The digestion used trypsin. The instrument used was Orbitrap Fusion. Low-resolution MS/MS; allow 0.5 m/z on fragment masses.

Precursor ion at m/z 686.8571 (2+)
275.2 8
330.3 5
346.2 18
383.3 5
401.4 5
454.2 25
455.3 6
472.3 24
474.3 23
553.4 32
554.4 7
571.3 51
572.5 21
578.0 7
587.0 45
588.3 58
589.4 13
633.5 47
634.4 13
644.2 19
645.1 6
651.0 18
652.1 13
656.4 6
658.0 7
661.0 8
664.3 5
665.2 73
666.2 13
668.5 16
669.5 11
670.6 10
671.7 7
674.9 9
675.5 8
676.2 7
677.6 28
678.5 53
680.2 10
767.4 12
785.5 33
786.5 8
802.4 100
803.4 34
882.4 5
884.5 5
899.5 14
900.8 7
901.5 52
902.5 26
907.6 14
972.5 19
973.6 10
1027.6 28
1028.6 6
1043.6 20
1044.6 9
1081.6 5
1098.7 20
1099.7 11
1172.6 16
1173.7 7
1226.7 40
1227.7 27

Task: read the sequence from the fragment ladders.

Charge 2+ and m/z 686.8571 put the neutral mass of the precursor at 1371.700 Da.

Reading from the C-terminal end, the y series starts at water plus a proton (19.018):
y2 275.2: +256.2 = perhaps K/Q + K/Q
y3 346.2: +71.0 = A
y4 474.3: +128.1 = K/Q
y5 588.3: +114.0 = N
y7 802.4: +214.1 = a gap, perhaps D + V, or L/I + T
y8 901.5: +99.1 = V
y9 972.5: +71.0 = A
y10 1043.6: +71.1 = A
y11 1172.6: +129.0 = E
Last y -> MH+ (whole peptide): 200.1 = a gap, perhaps A + E, or L/I + S, or T + V

b series, reading in from the N-terminus, initial value a proton (1.007):
b 330.3: +329.3 = an unassigned stretch
b 401.4: +71.1 = A
b 472.3: +70.9 = A
b 571.3: +99.0 = V
b 785.5: +214.2 = a gap, perhaps D + V, or L/I + T
b 899.5: +114.0 = N
b 1027.6: +128.1 = K/Q
b 1098.7: +71.1 = A
b 1226.7: +128.0 = K/Q
Last b ion to MH+ minus water: 128.0 = K/Q

Together the steps give [gap 200.1]EAAV[gap 214.2]N(K/Q)A(K/Q)(K/Q), with each open stretch written as its mass.

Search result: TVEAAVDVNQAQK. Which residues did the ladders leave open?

TV accounts for the 200.1 gap (calc. 200.116).
DV accounts for the 214.2 gap (calc. 214.095).
Whole peptide: calculated 1371.699 Da, measured 1371.700.

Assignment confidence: secure
Peak annotations: 275.2 y2 | 346.2 y3 | 474.3 y4 | 588.3 y5 | 802.4 y7 | 901.5 y8 | 972.5 y9 | 1043.6 y10 | 1172.6 y11 | 587.0 y11++ | 330.3 b3 | 401.4 b4 | 472.3 b5 | 571.3 b6 | 785.5 b8 | 899.5 b9 | 1027.6 b10 | 1098.7 b11 | 1226.7 b12 | 884.5 y8-NH3 | 578.0 y11-H2O++ | 383.3 b4-H2O | 454.2 b5-H2O | 553.4 b6-H2O | 767.4 b8-H2O | 882.4 b9-NH3 | 1081.6 b11-NH3 | 554.4 b6-H2O 13C | 572.5 b6 13C | 589.4 y5 13C | 786.5 b8 13C | 803.4 y7 13C | 902.5 y8 13C | 973.6 y9 13C | 1028.6 b10 13C | 1044.6 y10 13C | 1099.7 b11 13C | 1173.7 y11 13C | 1227.7 b12 13C